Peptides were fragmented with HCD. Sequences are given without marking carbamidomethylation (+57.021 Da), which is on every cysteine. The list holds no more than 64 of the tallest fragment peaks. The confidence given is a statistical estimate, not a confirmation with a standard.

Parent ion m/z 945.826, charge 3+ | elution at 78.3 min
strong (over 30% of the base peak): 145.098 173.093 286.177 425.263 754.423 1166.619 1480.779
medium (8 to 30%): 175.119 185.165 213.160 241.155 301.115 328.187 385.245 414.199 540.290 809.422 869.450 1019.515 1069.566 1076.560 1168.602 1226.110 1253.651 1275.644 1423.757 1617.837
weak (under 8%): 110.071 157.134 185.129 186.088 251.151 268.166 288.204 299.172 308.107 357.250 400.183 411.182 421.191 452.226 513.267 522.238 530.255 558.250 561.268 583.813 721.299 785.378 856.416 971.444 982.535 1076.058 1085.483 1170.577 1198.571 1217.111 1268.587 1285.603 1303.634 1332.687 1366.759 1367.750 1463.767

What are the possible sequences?
TALVDGQIFCLHGGLSPSIDTLDHIR
Confidence: 0.99
Could also be: nothing close

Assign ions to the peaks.
mz,ion
173.093,b2
286.177,b3
425.263,y3
145.098,a2
1166.619,y10
1480.779,y14
754.423,y6
1253.651,y11
185.165,int(LV-CO)
1226.110,y22²⁺
175.119,y1
1617.837,y15
301.115,int(DGQ)
1168.602,y21²⁺
1423.757,y13
328.187,int(LVD)
869.450,y7
809.422,y15²⁺
1019.515,y18²⁺
213.160,int(LV)
540.290,y4
1275.644,y23²⁺
414.199,int(DGQI)
1076.560,y19²⁺+i
385.245,b4
1069.566,y9
110.071,imm(H)
357.250,a4
421.191,int(IFC)
400.183,int(VDGQ)
308.107,int(FC)
288.204,y2
1076.058,y19²⁺
299.172,int(GQI)
185.129,int(AL)
982.535,y8
583.813,y10²⁺
268.166,b3-H2O
1217.111,y22-H2O²⁺
411.182,int(CLH)
186.088,int(GQ)
251.151,int(LH)
558.250,int(FCLH)
157.134,int(AL-CO)

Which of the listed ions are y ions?
y1, y2, y3, y4, y6, y7, y8, y9, y10, y11, y13, y14, y15, y18, y19, y21, y22 and y23.